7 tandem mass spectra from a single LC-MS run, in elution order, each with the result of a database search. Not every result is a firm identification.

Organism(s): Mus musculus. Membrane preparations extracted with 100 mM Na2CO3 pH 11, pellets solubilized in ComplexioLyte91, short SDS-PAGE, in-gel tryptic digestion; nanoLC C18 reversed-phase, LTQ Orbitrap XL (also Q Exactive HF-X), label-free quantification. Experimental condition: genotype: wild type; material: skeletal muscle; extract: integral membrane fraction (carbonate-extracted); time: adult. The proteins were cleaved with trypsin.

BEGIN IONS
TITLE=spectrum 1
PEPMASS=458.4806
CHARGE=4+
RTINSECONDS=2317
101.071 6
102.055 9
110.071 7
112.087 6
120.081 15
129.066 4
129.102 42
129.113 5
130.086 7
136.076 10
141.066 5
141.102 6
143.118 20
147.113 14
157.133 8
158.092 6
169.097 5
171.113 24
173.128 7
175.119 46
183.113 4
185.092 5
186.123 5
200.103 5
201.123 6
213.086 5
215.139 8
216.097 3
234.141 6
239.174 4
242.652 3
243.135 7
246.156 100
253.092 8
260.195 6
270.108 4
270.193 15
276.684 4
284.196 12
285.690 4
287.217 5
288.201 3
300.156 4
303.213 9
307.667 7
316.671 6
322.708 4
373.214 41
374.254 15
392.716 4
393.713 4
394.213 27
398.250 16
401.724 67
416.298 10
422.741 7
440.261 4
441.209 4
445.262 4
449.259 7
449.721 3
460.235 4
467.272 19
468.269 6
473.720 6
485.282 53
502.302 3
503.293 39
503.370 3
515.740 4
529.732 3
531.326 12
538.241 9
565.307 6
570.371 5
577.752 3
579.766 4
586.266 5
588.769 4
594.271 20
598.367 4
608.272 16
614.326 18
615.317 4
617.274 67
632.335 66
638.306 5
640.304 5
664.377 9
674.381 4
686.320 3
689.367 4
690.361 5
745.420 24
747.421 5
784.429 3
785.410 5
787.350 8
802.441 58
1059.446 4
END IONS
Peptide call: RLQSIGTENT[Formyl]EENRR (0.80)
Measured neutral mass: 1829.893 Da
Peak annotations: 617.274 [y10²⁺]; 485.282 [b4]; 175.119 [y1]; 467.272 [b4-H2O]; 608.272 [y10-H2O²⁺]; 398.250 [b3]; 270.193 [b2]; 102.055 [imm. E]; 538.241 [y8²⁺]; 473.720 [y7²⁺]; 234.141 [b4-H2O²⁺]; 101.071 [imm. Q]; 158.092 [y1-NH3]; 112.087 [imm. R-NH3]; 570.371 [a5]; 129.113 [a1]; 588.769 [y9²⁺]; 445.262 [y3]; 598.367 [b5]; 686.320 [y5-NH3]; 529.732 [y8-NH3²⁺]

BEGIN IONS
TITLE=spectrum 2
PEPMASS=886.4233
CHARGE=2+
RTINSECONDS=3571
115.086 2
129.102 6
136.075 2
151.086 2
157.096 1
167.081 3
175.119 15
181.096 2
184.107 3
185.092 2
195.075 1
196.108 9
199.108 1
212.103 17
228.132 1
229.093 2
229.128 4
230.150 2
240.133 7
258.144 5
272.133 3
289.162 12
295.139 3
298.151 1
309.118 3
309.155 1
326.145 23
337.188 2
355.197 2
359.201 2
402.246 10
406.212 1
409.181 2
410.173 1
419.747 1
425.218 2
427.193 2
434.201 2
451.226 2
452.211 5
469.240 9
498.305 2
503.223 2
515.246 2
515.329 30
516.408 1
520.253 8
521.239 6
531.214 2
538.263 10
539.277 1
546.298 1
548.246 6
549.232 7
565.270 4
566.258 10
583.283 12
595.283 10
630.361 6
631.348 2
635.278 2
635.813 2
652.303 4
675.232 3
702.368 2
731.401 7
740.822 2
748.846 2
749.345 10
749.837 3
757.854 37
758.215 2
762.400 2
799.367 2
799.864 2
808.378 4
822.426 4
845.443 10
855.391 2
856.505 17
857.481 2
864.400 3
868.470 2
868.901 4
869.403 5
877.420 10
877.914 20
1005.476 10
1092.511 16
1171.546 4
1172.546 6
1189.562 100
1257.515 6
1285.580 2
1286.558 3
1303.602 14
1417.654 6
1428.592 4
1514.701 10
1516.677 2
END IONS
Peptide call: [Formyl]-KTPNNPSC[Carbamidomethyl]NTDLINR (0.65); K[Formyl]TPNNPSC[Carbamidomethyl]NTDLINR (0.25)
Too few site-determining ions to place the modification firmly.
Measured neutral mass: 1770.832 Da
Peak annotations, assuming the first: 1189.562 [y10]; 757.854 [y13²⁺]; 515.329 [y4]; 326.145 [int(PNN)]; 877.914 [prec-NH3²⁺]; 212.103 [int(PN)]; 1092.511 [y9]; 175.119 [y1]; 1303.602 [y11]; 289.162 [y2]; 583.283 [b5]; 1005.476 [y8]; 566.258 [b5-NH3]; 877.420 [prec-H2O²⁺]; 845.443 [y7]; 1514.701 [y13]; 595.283 [y10²⁺]; 402.246 [y3]; 469.240 [b4]; 240.133 [b2-H2O]; 731.401 [y6]; 1172.546 [y10-NH3]; 129.102 [a1]; 1257.515 [b11]; 1417.654 [y12]; 630.361 [y5]; 258.144 [b2]; 452.211 [b4-NH3]; 565.270 [b5-H2O]; 1171.546 [y10-H2O]; 808.378 [y14²⁺]; 652.303 [y11²⁺]; 272.133 [y2-NH3]; 184.107 [int(PN-CO)]; 167.081 [int(PS-H2O)]; 799.864 [y14-NH3²⁺]; 451.226 [b4-H2O]; 230.150 [a2]; 181.096 [int(TP-H2O)]; 185.092 [int(PS)]; 229.093 [int(NN)]; 799.367 [b14²⁺]; 355.197 [b3]; 427.193 [int(TPNN)]; 337.188 [b3-H2O]; 748.846 [y13-H2O²⁺]; 498.305 [y4-NH3]; 157.096 [b1]; 199.108 [int(TP)]; 228.132 [int(IN)]

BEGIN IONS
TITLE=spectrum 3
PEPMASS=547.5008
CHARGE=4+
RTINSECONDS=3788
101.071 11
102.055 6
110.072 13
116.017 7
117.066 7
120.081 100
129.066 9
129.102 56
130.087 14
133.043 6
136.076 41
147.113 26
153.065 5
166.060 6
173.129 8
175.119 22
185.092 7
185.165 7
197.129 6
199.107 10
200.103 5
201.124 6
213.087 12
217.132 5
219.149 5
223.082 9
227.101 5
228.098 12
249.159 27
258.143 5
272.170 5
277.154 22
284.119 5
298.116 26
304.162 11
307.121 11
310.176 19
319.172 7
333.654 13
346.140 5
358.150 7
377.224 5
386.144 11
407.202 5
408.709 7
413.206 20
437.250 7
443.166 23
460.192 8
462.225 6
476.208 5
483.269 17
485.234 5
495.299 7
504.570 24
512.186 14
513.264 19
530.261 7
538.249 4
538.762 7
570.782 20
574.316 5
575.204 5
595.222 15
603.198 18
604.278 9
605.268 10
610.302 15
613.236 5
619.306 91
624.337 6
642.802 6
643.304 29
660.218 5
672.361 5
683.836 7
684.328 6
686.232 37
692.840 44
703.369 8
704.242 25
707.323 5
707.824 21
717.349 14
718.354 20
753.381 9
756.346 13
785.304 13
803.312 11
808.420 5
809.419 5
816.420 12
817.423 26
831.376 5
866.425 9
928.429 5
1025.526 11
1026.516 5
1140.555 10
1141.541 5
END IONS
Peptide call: [Formyl]-HGYGC[Carbamidomethyl]TVFPDGSKEEGKYK (0.85)
Modifications: formylation on the N-terminus and carbamidomethylation on C5
Share of listed intensity explained: 56%
Measured neutral mass: 2185.974 Da
Peak annotations: 120.081 [imm. F]; 619.306 [y11²⁺]; 129.102 [y1-H2O]; 692.840 [y12²⁺]; 136.076 [imm. Y]; 686.232 [b6-H2O]; 147.113 [y1]; 704.242 [b6]; 443.166 [b4]; 413.206 [y11³⁺]; 570.782 [y10²⁺]; 513.264 [y9²⁺]; 310.176 [y2]; 603.198 [b5]; 610.302 [y11-H2O²⁺]; 130.087 [y1-NH3]; 110.072 [imm. H]; 785.304 [b7-H2O]; 213.087 [int(PD)]; 1025.526 [y9]; 803.312 [b7]; 304.162 [y5-NH3²⁺]; 386.144 [b3]; 1140.555 [y10]; 223.082 [b2]; 753.381 [y6]; 173.129 [int(TV-CO)]; 358.150 [a3]; 185.092 [int(PD-CO)]; 683.836 [y12-H2O²⁺]; 495.299 [y4]; 684.328 [y12-NH3²⁺]; 201.124 [int(TV)]; 624.337 [y5]; 102.055 [imm. E]; 133.043 [imm. C(cam)]; 166.060 [b1]; 462.225 [y12³⁺]; 575.204 [a5]; 485.234 [int(PDGSK)]; 258.143 [int(KE)]

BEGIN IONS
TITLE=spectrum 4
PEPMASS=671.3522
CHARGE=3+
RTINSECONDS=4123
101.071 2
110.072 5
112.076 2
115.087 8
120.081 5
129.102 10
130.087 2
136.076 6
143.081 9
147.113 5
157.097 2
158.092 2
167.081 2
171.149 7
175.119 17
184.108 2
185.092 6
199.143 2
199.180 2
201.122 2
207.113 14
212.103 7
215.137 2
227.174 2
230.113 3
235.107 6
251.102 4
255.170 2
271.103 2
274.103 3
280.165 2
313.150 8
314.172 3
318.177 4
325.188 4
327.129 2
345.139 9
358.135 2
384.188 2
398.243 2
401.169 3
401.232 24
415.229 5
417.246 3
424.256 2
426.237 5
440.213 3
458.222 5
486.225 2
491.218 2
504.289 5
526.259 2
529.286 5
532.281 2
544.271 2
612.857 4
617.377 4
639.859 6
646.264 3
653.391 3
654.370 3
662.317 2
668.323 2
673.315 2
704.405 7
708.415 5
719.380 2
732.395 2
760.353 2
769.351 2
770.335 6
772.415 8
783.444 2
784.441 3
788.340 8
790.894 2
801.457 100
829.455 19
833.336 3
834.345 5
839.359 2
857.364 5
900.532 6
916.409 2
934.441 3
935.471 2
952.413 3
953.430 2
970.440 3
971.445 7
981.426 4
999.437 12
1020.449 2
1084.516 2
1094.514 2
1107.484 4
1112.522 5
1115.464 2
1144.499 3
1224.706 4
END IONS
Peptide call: AASGT[Formyl]KEDPNLVPSISNKR (0.80)
Measured neutral mass: 2011.035 Da
Peak annotations: 801.457 [y7]; 401.232 [y7²⁺]; 175.119 [y1]; 999.437 [b10]; 143.081 [b2]; 345.139 [int(ASGT[Formyl])]; 115.087 [a2]; 788.340 [b8]; 212.103 [b3-H2O]; 704.405 [y6]; 971.445 [a10]; 770.335 [b8-H2O]; 900.532 [y8]; 185.092 [int(PS)]; 504.289 [y4]; 1112.522 [b11]; 325.188 [int(PNL)]; 981.426 [b10-H2O]; 612.857 [y11²⁺]; 617.377 [y5]; 1224.706 [y11]; 440.213 [int(DPNL)]; 230.113 [b3]; 274.103 [int(SGT[Formyl])]; 157.097 [int(PS-CO)]; 424.256 [int(PNLV)]; 526.259 [b6-H2O]; 158.092 [y1-NH3]; 1094.514 [b11-H2O]; 491.218 [b10-H2O²⁺]; 673.315 [b7]; 167.081 [int(PS-H2O)]; 783.444 [y7-H2O]; 544.271 [b6]; 327.129 [int(DPN)]; 201.122 [int(SI)]

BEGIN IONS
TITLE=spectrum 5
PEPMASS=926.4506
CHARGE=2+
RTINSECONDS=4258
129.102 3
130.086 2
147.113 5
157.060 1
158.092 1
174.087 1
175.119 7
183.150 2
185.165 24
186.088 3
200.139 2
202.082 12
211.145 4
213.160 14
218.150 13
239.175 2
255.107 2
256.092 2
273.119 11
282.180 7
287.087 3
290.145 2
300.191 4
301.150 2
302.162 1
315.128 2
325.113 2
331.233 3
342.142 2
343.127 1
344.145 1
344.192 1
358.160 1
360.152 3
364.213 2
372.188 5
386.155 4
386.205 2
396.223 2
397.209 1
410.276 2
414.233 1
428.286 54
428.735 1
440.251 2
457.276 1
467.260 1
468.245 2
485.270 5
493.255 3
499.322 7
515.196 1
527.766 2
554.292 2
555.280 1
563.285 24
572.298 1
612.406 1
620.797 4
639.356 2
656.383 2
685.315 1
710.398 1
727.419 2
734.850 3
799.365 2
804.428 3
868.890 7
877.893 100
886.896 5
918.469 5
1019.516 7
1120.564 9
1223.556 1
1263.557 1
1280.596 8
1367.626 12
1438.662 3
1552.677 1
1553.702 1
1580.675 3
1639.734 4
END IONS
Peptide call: no confident match
Measured neutral mass: 1850.887 Da

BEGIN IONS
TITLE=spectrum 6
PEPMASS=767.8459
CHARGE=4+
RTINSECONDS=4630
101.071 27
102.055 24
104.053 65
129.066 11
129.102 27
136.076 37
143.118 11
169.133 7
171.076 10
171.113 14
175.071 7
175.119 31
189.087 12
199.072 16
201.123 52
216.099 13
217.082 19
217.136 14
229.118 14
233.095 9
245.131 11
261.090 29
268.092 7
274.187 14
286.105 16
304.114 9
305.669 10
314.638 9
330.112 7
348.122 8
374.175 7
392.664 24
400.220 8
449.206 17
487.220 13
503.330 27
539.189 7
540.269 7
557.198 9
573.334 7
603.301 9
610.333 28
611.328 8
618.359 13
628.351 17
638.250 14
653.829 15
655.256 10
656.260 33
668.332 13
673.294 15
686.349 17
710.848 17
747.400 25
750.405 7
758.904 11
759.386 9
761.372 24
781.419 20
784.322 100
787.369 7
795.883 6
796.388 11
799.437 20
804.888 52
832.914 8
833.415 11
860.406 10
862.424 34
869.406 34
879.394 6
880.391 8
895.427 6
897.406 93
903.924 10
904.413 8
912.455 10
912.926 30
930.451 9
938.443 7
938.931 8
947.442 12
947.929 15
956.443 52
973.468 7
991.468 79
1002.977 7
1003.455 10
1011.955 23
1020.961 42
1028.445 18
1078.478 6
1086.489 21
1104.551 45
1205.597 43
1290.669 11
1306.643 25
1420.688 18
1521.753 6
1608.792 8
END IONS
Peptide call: KS[Phospho]SSSVQLMESSESTNTTIEDEDTKVR (0.50); KSS[Phospho]SSVQLMESSESTNTTIEDEDTKVR (0.30); KSSS[Phospho]SVQLMESSESTNTTIEDEDTKVR (0.15)
Too few site-determining ions to place the modification firmly.
Measured neutral mass: 3067.354 Da
Peak annotations, assuming the first: 784.322 [b7]; 897.406 [b8]; 991.468 [y8]; 104.053 [imm. M]; 956.443 [y17²⁺]; 804.888 [y14²⁺]; 1104.551 [y9]; 1205.597 [y10]; 1020.961 [y18²⁺]; 862.424 [y7]; 869.406 [y15²⁺]; 656.260 [b6]; 175.119 [y1]; 912.926 [y16²⁺]; 261.090 [int(ME)]; 503.330 [y4]; 101.071 [imm. Q]; 747.400 [y6]; 1306.643 [y11]; 392.664 [b7²⁺]; 102.055 [imm. E]; 761.372 [y13²⁺]; 1011.955 [y18-H2O²⁺]; 1086.489 [y19²⁺]; 799.437 [b8-H3PO4]; 217.082 [int(ES)]; 1420.688 [y12]; 1028.445 [b9]; 710.848 [y12²⁺]; 449.206 [b8²⁺]; 686.349 [b7-H3PO4]; 199.072 [int(ES-H2O)]; 286.105 [int(ESS-H2O)]; 947.929 [y17-NH3²⁺]; 653.829 [y11²⁺]; 217.136 [int(LM-CO)]; 638.250 [b6-H2O]; 274.187 [y2]; 216.099 [int(TN)]; 618.359 [y5]; 947.442 [y17-H2O²⁺]; 189.087 [int(ST)]; 245.131 [int(LM)]; 796.388 [y14-H2O²⁺ iso1]; 903.924 [y16-H2O²⁺]; 171.076 [int(ST-H2O)]; 860.406 [y15-H2O²⁺]; 603.301 [y10²⁺]; 233.095 [int(ME-CO)]; 304.114 [int(ESS)]; 557.198 [b5]; 400.220 [b8-H3PO4²⁺]; 904.413 [y16-NH3²⁺]; 348.122 [int(MES)]; 880.391 [b8-NH3]; 539.189 [b5-H2O]; 973.468 [y8-H2O]; 374.175 [int(LME)]; 330.112 [int(MES-H2O)]; 175.071 [int(SS)]; 879.394 [b8-H2O]; 795.883 [y14-H2O²⁺]; 1521.753 [y13]

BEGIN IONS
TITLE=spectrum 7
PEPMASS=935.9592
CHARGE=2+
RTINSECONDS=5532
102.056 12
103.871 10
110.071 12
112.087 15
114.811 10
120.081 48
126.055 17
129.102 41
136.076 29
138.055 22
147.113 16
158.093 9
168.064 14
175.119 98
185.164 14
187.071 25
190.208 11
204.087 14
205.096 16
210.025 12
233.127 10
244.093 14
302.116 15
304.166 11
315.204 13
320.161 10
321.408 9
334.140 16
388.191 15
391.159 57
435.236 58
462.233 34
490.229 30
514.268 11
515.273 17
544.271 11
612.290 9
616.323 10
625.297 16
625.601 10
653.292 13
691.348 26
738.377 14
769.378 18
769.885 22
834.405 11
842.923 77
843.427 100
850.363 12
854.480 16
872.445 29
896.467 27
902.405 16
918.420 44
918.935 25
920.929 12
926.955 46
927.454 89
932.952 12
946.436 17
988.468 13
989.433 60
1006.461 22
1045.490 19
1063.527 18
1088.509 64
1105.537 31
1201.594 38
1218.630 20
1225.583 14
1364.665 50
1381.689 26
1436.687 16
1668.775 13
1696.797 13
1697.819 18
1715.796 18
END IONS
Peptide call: GEFGVYLVSDGSS[Dehydrated]RPYR (0.40); GEFGVYLVSDGS[Dehydrated]SRPYR (0.40); GEFGVYLVSD[Dehydrated]GSSRPYR (0.05)
Too few site-determining ions to place the modification firmly.
Measured neutral mass: 1869.904 Da
Peak annotations, assuming the first: 843.427 [y15²⁺ iso1]; 175.119 [y1]; 927.454 [prec-NH3²⁺]; 842.923 [y15²⁺]; 1088.509 [y10-NH3]; 989.433 [y9-NH3]; 435.236 [y3]; 391.159 [b4]; 1364.665 [y12-NH3]; 120.081 [imm. F]; 926.955 [prec-H2O²⁺]; 1201.594 [y11-NH3]; 462.233 [a5]; 1105.537 [y10]; 490.229 [b5]; 136.076 [imm. Y]; 691.348 [y12²⁺]; 1381.689 [y12]; 187.071 [b2]; 1006.461 [y9]; 1218.630 [y11]; 205.096 [int(FG)]; 902.405 [y8-NH3]; 1436.687 [b14]; 334.140 [b3]; 625.297 [a6]; 112.087 [imm. R-NH3]; 653.292 [b6]; 988.468 [y9-H2O]; 1696.797 [b16]; 102.056 [imm. E]; 834.405 [y15-NH3²⁺]; 304.166 [int(FGV)]; 544.271 [y10-H2O²⁺]; 320.161 [int(GVY)]; 158.093 [y1-NH3]